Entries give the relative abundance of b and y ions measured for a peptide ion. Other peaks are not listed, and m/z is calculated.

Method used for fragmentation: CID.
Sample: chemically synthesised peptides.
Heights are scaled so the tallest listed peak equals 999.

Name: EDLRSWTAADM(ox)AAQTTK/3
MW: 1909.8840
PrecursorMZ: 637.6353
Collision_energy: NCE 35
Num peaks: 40
245.077 18 b2
248.160 54 y2
257.635 36 b4^2
349.208 236 y3
358.161 109 b3
383.692 109 y7^2
394.190 18 b6^2
441.205 164 y8^2
444.714 54 b7^2
476.724 145 y9^2
477.267 327 y4
480.233 109 b8^2
512.242 182 y10^2
514.262 73 b4
515.751 145 b9^2
548.304 363 y5
562.766 236 y11^2
573.265 345 b10^2
601.294 127 b5
619.341 999 y6
646.782 145 b11^2
655.806 73 y12^2
682.301 218 b12^2
699.322 91 y13^2
717.820 182 b13^2
766.376 236 y7
777.372 54 y14^2
781.849 200 b14^2
787.373 381 b6
832.373 182 b15^2
833.914 109 y15^2
881.403 345 y8
882.896 563 b16^2
888.421 127 b7
952.440 145 y9
959.458 164 b8
1023.478 54 y10
1030.495 127 b9
1124.525 36 y11
1145.522 73 b10

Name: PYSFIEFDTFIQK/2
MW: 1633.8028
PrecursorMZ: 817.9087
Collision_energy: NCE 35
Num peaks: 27
261.123 100 b2
275.171 50 y2
348.155 160 b3
388.255 80 y3
449.737 10 y7^2
495.224 200 b4
535.324 120 y4
570.800 10 y9^2
608.308 220 b5
636.372 330 y5
644.335 20 y10^2
687.851 40 y11^2
737.350 250 b6
751.398 340 y6
769.382 50 y12^2
884.419 110 b7
898.467 529 y7
999.446 190 b8
1027.510 999 y8
1100.494 70 b9
1140.594 420 y9
1247.562 80 b10
1287.662 210 y10
1360.646 90 b11
1374.694 500 y11
1488.705 50 b12
1537.757 40 y12

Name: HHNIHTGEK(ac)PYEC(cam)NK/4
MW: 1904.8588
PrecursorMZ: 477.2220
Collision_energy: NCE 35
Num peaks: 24
261.156 10 y2
275.125 20 b2
275.618 10 y4^2
366.181 400 b9^3
370.683 30 b6^2
399.194 120 b7^2
405.676 320 y6^2
421.186 130 y3
452.886 130 b11^3
463.715 190 b8^2
468.879 140 y11^3
495.901 110 b12^3
502.252 10 b4
548.768 999 b9^2
550.229 350 y4
587.258 10 b14^3
590.274 10 y14^3
597.294 40 b10^2
634.285 10 y10^2
639.311 20 b5
678.826 70 b11^2
713.292 60 y5
743.347 20 b12^2
810.345 180 y6

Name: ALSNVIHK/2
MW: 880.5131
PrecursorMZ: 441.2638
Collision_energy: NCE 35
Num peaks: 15
147.113 70 y1
185.128 210 b2
272.160 40 b3
284.172 100 y2
349.203 480 y6^2
368.211 30 b7^2
386.203 10 b4
397.256 170 y3
405.745 260 y7^2
485.272 80 b5
496.324 60 y4
598.356 40 b6
610.367 120 y5
697.399 999 y6
735.415 170 b7

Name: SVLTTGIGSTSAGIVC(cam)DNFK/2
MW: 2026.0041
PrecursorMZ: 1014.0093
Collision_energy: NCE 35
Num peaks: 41
294.181 10 y2
401.239 10 b4
408.224 70 y3
502.287 20 b5
523.251 200 y4
555.766 20 y10^2
559.309 50 b6
606.290 20 y11^2
649.806 20 y12^2
672.393 90 b7
683.282 579 y5
729.414 70 b8
734.859 10 y14^2
763.369 40 y15^2
782.350 869 y6
813.893 60 y16^2
816.446 60 b9
864.417 230 y17^2
895.434 120 y7
917.494 30 b10
920.959 270 y18^2
952.456 899 y8
970.493 50 y19^2
1004.526 220 b11
1023.493 290 y9
1075.563 130 b12
1110.525 420 y10
1132.584 40 b13
1211.573 250 y11
1245.668 220 b14
1298.604 280 y12
1344.737 160 b15
1355.626 999 y13
1468.710 140 y14
1504.768 30 b16
1525.732 210 y15
1619.795 30 b17
1626.779 60 y16
1727.827 30 y17
1733.837 30 b18
1880.906 30 b19

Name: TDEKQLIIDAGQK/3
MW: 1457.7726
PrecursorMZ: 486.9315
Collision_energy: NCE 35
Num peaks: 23
217.082 50 b2
316.174 180 y6^2
332.193 60 y3
346.124 10 b3
358.185 80 b6^2
372.716 60 y7^2
403.230 130 y4
414.727 679 b7^2
429.258 20 y8^2
471.269 130 b8^2
474.219 10 b4
518.257 440 y5
528.782 60 b9^2
557.335 20 y10^2
564.301 40 b10^2
602.278 40 b5
621.856 200 y11^2
631.341 999 y6
656.841 30 b12^2
679.370 30 y12^2
715.362 400 b6
744.425 80 y7
828.446 260 b7

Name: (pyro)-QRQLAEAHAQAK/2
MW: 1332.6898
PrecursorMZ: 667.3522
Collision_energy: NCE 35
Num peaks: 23
218.150 30 y2
268.140 60 b2
346.208 30 y3
396.199 20 b3
417.246 120 y4
459.233 350 b8^2
494.752 300 b9^2
509.283 40 b4
554.305 80 y5
558.781 999 b10^2
580.320 130 b5
594.299 579 b11^2
625.342 170 y6
709.363 360 b6
754.384 50 y7
780.400 300 b7
825.421 50 y8
917.459 270 b8
938.505 30 y9
988.496 240 b9
1066.564 40 y10
1116.554 100 b10
1187.592 30 b11

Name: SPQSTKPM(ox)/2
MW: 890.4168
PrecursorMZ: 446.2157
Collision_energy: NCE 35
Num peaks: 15
166.053 20 y1
185.092 190 b2
263.106 400 y2
313.151 110 b3
354.173 290 y6^2
363.693 30 b7^2
391.201 180 y3
400.183 170 b4
402.700 739 y7^2
492.249 320 y4
501.230 50 b5
579.281 999 y5
629.325 130 b6
707.339 390 y6
726.378 10 b7

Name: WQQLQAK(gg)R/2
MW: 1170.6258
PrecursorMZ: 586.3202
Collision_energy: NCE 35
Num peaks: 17
175.119 50 y1
315.145 270 b2
365.222 10 y5^2
417.257 140 y2
429.251 50 y6^2
443.204 200 b3
488.294 350 y3
493.281 110 y7^2
499.264 90 b7^2
556.288 300 b4
616.353 290 y4
684.346 100 b5
729.437 420 y5
755.383 60 b6
857.495 999 y6
985.554 30 y7
997.521 150 b7

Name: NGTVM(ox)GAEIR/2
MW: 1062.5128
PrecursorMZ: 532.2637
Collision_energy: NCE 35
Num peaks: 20
172.072 40 b2
175.119 100 y1
273.119 130 b3
288.203 290 y2
346.673 70 y6^2
372.188 40 b4
396.208 130 y7^2
417.246 240 y3
446.731 160 y8^2
475.242 110 y9^2
488.283 90 y4
519.223 60 b5
545.304 649 y5
576.245 10 b6
647.282 50 b7
692.340 999 y6
776.324 80 b8
791.408 659 y7
889.408 70 b9
892.456 90 y8

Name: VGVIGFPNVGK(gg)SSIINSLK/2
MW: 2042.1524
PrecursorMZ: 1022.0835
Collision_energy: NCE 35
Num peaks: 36
347.229 20 y3
369.250 10 b4
426.271 10 b5
461.272 60 y4
573.340 110 b6
574.356 70 y5
630.370 10 y11^2
670.392 20 b7
687.440 30 y6
735.917 340 y13^2
774.472 70 y7
784.435 20 b8
791.951 10 b15^2
809.452 150 y14^2
837.962 220 y15^2
861.504 160 y8
883.504 90 b9
892.489 10 b17^2
894.504 140 y16^2
940.525 20 b10
944.039 30 y17^2
949.031 20 b18^2
972.549 30 y18^2
1103.642 50 y9
1160.663 350 y10
1182.663 60 b11
1259.732 70 y11
1269.695 20 b12
1356.727 20 b13
1373.775 40 y12
1469.811 60 b14
1470.828 999 y13
1582.895 50 b15
1617.896 40 y14
1674.917 110 y15
1696.938 20 b16

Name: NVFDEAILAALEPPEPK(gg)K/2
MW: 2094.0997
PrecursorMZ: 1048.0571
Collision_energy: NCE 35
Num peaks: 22
486.303 140 y3
597.330 10 y10^2
676.294 30 b6
712.399 30 y5
789.378 60 b7
809.452 999 y6
810.454 200 y14^2
867.967 10 y15^2
902.462 50 b8
938.494 100 y7
941.501 20 y16^2
973.499 110 b9
975.004 30 b17^2
991.036 40 y17^2
1122.615 170 y9
1157.620 110 b11
1193.652 140 y10
1286.663 150 b12
1306.737 120 y11
1419.821 30 y12
1490.858 20 y13
1609.811 10 b15

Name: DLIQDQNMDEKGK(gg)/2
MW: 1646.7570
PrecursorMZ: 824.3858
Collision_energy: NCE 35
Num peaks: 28
261.156 140 y1
318.177 460 y2
342.202 300 b3
411.195 10 y6^2
446.272 460 y3
468.216 40 y7^2
470.261 140 b4
532.245 20 y8^2
575.315 829 y4
585.288 250 b5
589.759 60 y9^2
653.788 480 y10^2
690.342 759 y5
694.312 40 b12^2
710.330 729 y11^2
713.346 200 b6
766.872 999 y12^2
827.389 10 b7
935.425 699 y7
958.430 320 b8
1063.484 370 y8
1073.457 290 b9
1178.511 989 y9
1202.499 200 b10
1306.569 340 y10
1330.594 160 b11
1387.616 160 b12
1419.653 30 y11

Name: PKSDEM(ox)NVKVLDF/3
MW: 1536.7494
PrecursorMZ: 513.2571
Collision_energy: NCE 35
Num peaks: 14
166.086 70 y1
281.113 70 y2
352.650 10 b6^2
409.671 10 b7^2
428.214 20 b4
459.205 70 b8^2
572.787 40 b10^2
621.361 110 y5
629.329 320 b11^2
686.842 999 b12^2
704.292 20 b6
720.429 20 y6
834.472 20 y7
917.403 20 b8